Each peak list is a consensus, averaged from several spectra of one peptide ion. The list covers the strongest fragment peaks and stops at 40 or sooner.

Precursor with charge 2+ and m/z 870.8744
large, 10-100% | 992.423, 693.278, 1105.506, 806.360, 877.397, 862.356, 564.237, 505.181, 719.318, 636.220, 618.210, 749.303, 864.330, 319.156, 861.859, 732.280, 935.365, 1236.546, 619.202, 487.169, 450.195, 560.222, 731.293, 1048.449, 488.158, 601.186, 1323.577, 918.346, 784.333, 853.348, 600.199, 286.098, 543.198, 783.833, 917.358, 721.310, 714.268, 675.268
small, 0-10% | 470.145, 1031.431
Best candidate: SSENSMLDAIENMN(+0.98)GK
How sure: 99%
Mods: deamidation on N14
Elemental formula: C68H113N19O30S2
Monoisotopic mass: 1739.7342 Da
Share of listed intensity explained: 91%
Cleavages seen: 12 of 15
Protein match: Glycine-rich RNA-binding, abscisic acid-inducible protein (RAB15, P10979)
Protein positions: 57-72
Fragment matches: 319.156 y3, 450.195 y4, 564.237 y5, 693.278 y6, 806.360 y7, 877.397 y8, 992.423 y9, 1105.506 y10, 1236.546 y11, 1323.577 y12, 719.318 y13++, 783.833 y14++, 505.181 b5, 636.220 b6, 749.303 b7, 864.330 b8, 935.365 b9, 1048.449 b10, 675.268 y6-H2O, 286.098 b3-H2O, 487.169 b5-H2O, 488.158 b5-NH3, 618.210 b6-H2O, 731.293 b7-H2O, 732.280 b7-NH3, 917.358 b9-H2O, 918.346 b9-NH3, 721.310 a7, 861.859 precursor-H2O++, 862.356 precursor-NH3++, 619.202 b6-H2O isotope, 784.333 y14++ isotope

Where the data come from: Species of origin: Zea mays. Fragmentation: CID.